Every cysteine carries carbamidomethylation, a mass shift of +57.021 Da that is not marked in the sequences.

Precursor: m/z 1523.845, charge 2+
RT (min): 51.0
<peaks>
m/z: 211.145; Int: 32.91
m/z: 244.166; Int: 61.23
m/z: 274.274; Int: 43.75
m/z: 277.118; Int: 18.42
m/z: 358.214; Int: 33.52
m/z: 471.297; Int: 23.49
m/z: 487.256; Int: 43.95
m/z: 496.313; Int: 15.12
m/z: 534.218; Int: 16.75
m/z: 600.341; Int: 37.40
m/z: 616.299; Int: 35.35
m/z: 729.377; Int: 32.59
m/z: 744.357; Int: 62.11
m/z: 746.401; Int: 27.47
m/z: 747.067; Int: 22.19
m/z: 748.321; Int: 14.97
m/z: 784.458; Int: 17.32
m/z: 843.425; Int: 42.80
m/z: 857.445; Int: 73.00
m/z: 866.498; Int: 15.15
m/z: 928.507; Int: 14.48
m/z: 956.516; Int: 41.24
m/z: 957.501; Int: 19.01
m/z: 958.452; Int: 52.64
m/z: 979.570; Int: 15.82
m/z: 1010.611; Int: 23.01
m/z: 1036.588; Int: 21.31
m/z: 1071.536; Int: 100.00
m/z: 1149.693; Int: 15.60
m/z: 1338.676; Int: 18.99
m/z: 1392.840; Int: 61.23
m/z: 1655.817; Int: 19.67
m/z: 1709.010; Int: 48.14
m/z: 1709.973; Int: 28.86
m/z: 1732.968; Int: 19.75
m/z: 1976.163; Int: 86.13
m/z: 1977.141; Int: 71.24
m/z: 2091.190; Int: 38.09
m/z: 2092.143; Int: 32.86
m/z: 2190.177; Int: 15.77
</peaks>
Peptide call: IPIFEEQVDPAVTSQPLTALLEQLGIPK, fairly confident
Elemental formula: C140H228N32O43; Precursor neutral mass: 3045.675 Da; Residues the ladder does not order: I1-P2, I3-F4, P10-V12, T13-Q15, P16-A19, E22-I26, P27-K28
What each peak is:
b2+ 211.145
y2+ 244.166
internal-FE 277.118
internal-PIF 358.214
b4+ 471.297
internal-PIFE 487.256
internal-PLTAL 496.313
internal-FEEQ 534.218
b5+ 600.341
internal-PIFEE 616.299
b6+ 729.377
internal-PIFEEQ 744.357
y7+ 784.458
b7+ 857.445
b8+ 956.516
y19-H2O++ 979.570
y9+ 1010.611
b9+ 1071.536
b12+ 1338.676
y13+ 1392.840
y16+ 1709.010
y19+ 1976.163
y20+ 2091.190

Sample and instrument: Sample origin: Toxoplasma gondii RH. Digestion of the proteins employed trypsin. Mass spectrometer: Q Exactive HF. Fragmentation method: HCD.